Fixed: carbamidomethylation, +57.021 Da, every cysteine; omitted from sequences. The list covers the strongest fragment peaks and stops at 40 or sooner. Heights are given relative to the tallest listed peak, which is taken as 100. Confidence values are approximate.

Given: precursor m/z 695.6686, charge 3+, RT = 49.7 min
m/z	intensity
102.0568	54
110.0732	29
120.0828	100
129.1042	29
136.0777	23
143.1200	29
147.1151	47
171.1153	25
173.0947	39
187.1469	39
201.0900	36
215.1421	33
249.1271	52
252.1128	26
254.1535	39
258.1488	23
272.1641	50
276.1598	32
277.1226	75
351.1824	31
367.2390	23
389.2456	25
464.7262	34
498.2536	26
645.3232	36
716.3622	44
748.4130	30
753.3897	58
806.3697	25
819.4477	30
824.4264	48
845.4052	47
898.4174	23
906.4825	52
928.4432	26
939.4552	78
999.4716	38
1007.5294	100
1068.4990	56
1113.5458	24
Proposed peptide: GGHVFFAETAEDASNYIEK
Estimated confidence: 0.99
Modified residues: none
Calculated mass: 2083.9487 Da
Precursor error: +16.9 ppm
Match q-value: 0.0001
Species: Brochothrix thermosphacta
Neutral mass: 2083.984 Da
Peak identities:
102.0568	54	imm. E
110.0732	29	imm. H
120.0828	100	imm. F
129.1042	29	y1-H2O
136.0777	23	imm. Y
143.1200	29	none
147.1151	47	y1
171.1153	25	none
173.0947	39	internal TA
187.1469	39	none
201.0900	36	internal AE
215.1421	33	none
249.1271	52	none
252.1128	26	b3
254.1535	39	none
258.1488	23	y2-H2O
272.1641	50	none
276.1598	32	y2
277.1226	75	none
351.1824	31	b4
367.2390	23	none
389.2456	25	y3
464.7262	34	b9-H2O 2+
498.2536	26	b5
645.3232	36	b6
716.3622	44	b7
748.4130	30	none
753.3897	58	y6
806.3697	25	none
819.4477	30	none
824.4264	48	y7
845.4052	47	b8
898.4174	23	none
906.4825	52	none
928.4432	26	b9-H2O
939.4552	78	y8
999.4716	38	none
1007.5294	100	none
1068.4990	56	y9
1113.5458	24	none
Further peaks fit a co-eluting peptide: GITITSAATTAAWK, 2+, precursor 696.39. Ions: b2 171.12, b3 272.16, y7 748.41, y8 819.45, y9 906.48, y10 1007.53

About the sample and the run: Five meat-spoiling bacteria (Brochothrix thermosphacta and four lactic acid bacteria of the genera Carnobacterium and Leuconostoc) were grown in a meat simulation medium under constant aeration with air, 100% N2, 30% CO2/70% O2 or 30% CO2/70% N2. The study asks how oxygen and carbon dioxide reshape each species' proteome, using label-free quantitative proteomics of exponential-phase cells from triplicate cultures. Experimental condition: material: bacterial cells; medium: meat simulation medium; time: exponential growth phase. Protease used: trypsin. The mass spectrometer used was Q Exactive HF-X, with HCD as the fragmentation method.